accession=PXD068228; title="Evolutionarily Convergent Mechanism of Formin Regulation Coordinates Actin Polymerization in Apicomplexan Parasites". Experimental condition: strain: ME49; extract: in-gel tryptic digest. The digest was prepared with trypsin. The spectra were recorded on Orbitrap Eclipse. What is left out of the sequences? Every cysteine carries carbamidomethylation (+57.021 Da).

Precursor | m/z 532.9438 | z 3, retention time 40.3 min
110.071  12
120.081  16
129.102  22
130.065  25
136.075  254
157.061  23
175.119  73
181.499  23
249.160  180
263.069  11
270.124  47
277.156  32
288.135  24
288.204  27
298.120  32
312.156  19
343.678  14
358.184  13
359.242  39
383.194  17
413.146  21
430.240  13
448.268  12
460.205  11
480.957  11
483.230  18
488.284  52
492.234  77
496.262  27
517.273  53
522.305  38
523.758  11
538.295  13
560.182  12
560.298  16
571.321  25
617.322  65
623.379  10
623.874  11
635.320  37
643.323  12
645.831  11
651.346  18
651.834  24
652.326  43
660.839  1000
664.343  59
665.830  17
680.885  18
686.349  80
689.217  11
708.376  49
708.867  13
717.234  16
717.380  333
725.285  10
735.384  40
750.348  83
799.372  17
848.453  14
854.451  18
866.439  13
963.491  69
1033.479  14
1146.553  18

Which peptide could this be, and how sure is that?
YLSNRPSQESFLR [99%]

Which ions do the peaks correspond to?
120.081 is imm F; 136.075 is imm Y; 175.119 is y1+; 249.160 is a2+; 277.156 is b2+; 288.204 is y2+; 358.184 is int. SNR; 522.305 is y4+; 560.298 is y9++; 617.322 is y10++; 651.346 is y5+; 651.834 is y11-H2O++; 652.326 is y11-NH3++; 660.839 is y11++; 708.376 is y12-H2O++; 708.867 is y12-NH3++; 717.380 is y12++; 866.439 is y7+; 963.491 is y8+

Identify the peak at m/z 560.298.
m/z 560.298 is labelled y9++, which refers to the last 9 residues (RPSQESFLR), charge 2+.